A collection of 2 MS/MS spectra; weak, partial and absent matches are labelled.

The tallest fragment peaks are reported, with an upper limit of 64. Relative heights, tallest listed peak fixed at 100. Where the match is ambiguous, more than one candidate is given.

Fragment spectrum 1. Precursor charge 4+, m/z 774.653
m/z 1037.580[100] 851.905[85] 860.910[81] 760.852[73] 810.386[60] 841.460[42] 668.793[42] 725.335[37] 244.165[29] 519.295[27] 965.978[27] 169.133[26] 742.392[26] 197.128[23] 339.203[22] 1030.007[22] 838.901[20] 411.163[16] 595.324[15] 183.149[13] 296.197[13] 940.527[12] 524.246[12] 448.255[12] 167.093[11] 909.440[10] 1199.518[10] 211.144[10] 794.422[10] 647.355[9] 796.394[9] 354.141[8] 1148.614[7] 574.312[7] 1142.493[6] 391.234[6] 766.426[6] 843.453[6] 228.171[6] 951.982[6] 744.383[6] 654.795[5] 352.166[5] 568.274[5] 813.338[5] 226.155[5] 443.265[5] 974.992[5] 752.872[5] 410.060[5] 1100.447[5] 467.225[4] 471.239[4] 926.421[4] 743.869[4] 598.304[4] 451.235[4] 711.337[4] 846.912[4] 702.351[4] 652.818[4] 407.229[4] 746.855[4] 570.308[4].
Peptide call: RSEHISSDTEGHLAVTPLQPVVFFGFPK
Estimated probability: 0.75
Ions assigned:
169.13: int(PV-CO)
183.15: int(PL-CO)
197.13: int(PV)
211.14: int(PL)
226.16: y2-H2O
244.17: y2
296.20: int(PVV)
339.20: int(PLQ)
352.17: int(FFG)
354.14: int(SEH)
391.23: y3
443.27: int(PVVF)
448.26: y4
451.24: int(VFFG)
467.23: int(SEHI)
519.30: y9(2+)
595.32: y5
647.36: int(PVVFFG)
668.79: b12(2+)
725.34: b13(2+)
742.39: y6
760.85: b14(2+)
810.39: b15(2+)
841.46: y7
851.91: b16-H2O(2+)
860.91: b16(2+)
909.44: b17(2+)
940.53: y8
965.98: b18(2+)
1030.01: b19(2+)
1037.58: y9
1142.49: b10
1148.61: y10-NH3
1199.52: b11

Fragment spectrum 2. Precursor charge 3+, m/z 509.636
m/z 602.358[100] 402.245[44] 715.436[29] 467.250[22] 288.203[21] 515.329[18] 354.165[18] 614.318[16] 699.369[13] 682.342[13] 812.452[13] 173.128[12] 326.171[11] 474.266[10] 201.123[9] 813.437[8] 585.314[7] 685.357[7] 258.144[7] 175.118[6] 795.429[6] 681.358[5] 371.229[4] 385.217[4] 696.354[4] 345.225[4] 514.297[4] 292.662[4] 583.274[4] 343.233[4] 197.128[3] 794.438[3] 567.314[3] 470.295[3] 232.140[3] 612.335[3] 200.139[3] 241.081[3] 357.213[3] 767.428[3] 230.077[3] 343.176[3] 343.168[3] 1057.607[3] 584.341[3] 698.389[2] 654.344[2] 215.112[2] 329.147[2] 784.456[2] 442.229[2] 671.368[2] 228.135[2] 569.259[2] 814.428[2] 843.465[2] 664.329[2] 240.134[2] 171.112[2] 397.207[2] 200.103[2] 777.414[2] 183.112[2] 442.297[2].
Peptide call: LSGLVNN[+0.9840]LISIGLGR
Estimated probability: 0.50
Not ruled out: LSGLVN[+0.9840]NLISIGLGR 0.45
Ions assigned for the leading candidate:
171.11: int(GL)
173.13: a2
175.12: y1
183.11: b2-H2O
201.12: b2
215.11: y2-NH3
228.14: int(GLG)
230.08: int(NN[+0.9840])
232.14: y2
240.13: b3-H2O
258.14: b3
329.15: int(VNN[+0.9840])
343.23: a4
345.23: y3
357.21: int(SGLV)
371.23: b4
385.22: y4-NH3
402.25: y4
442.23: int(LVNN[+0.9840])
470.30: b5
515.33: y5
567.31: b6-NH3
584.34: b6
602.36: y6
671.37: a7
681.36: b7-H2O
682.34: b7-NH3
699.37: b7
715.44: y7
784.46: a8
794.44: b8-H2O
795.43: b8-NH3
812.45: b8
1057.61: y10

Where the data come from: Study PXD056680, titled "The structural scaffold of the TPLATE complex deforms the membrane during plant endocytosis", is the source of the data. Sample from Arabidopsis thaliana. Digested with trypsin.